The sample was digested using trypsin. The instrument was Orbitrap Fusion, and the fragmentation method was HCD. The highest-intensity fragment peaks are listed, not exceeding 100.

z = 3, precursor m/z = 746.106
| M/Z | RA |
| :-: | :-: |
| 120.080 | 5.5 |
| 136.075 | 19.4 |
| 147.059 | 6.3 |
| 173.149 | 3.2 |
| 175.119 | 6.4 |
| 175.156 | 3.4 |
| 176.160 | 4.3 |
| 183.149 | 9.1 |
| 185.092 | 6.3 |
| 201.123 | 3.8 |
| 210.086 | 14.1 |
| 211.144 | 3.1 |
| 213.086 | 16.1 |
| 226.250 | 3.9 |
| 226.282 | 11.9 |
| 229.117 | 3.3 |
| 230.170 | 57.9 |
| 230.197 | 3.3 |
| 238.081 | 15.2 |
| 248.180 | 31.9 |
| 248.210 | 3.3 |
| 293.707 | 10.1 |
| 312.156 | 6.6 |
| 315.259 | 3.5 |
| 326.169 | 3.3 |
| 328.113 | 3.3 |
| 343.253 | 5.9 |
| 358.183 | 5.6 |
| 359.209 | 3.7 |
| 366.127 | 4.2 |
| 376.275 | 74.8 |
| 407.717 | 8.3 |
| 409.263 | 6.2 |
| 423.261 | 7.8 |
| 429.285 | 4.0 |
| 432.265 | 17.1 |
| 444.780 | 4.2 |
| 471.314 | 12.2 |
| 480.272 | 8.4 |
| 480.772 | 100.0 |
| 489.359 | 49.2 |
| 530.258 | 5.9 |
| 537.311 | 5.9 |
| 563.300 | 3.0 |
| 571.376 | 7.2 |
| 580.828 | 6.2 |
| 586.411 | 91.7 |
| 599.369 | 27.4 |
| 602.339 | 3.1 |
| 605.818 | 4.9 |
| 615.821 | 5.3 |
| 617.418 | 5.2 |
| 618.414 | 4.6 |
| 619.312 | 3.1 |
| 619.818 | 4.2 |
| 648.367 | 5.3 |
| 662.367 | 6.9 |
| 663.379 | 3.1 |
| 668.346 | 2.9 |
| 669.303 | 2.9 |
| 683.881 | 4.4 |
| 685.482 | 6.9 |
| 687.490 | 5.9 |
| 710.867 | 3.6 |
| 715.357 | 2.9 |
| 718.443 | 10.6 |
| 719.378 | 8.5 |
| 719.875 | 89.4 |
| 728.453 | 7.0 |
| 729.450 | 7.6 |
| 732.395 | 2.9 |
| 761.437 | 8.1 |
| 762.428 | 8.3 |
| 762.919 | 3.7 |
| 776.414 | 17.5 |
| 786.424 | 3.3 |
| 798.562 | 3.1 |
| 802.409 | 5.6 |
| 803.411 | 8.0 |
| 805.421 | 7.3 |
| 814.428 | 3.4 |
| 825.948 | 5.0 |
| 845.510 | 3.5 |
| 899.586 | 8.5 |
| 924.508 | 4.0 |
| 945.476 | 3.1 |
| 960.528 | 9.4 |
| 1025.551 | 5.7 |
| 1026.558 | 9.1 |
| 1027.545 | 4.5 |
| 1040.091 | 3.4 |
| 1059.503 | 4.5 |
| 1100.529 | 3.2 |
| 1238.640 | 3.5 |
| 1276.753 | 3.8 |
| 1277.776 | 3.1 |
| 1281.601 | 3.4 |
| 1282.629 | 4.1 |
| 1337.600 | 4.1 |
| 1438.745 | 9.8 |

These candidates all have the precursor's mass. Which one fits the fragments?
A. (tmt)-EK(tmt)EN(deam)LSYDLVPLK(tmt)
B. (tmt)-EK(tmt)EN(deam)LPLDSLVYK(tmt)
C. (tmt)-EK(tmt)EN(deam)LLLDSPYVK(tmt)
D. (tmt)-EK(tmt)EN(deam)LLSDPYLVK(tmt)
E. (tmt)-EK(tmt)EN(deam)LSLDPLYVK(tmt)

It's A: (tmt)-EK(tmt)EN(deam)LSYDLVPLK(tmt). In terms of matched b and y ions, the counts are 19 for A, 8 for B, 8 for C, 8 for D and 9 for E.

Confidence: confident
Peak assignments:
376.275 → y1
489.359 → y2
586.411 → y3
293.707 → y3++
685.482 → y4
798.562 → y5
1276.753 → y9
359.209 → b1
845.510 → b3
423.261 → b3++
960.528 → b4
480.772 → b4++
537.311 → b5++
580.828 → b6++
662.367 → b7++
1438.745 → b8
719.875 → b8++
776.414 → b9++
825.948 → b10++
710.867 → b8-H2O++
183.149 → internal PL-CO
201.123 → internal LS
211.144 → internal PL
229.117 → internal N(deam)L
366.127 → internal SYD
136.075 → Y immonium
230.170 → whole tag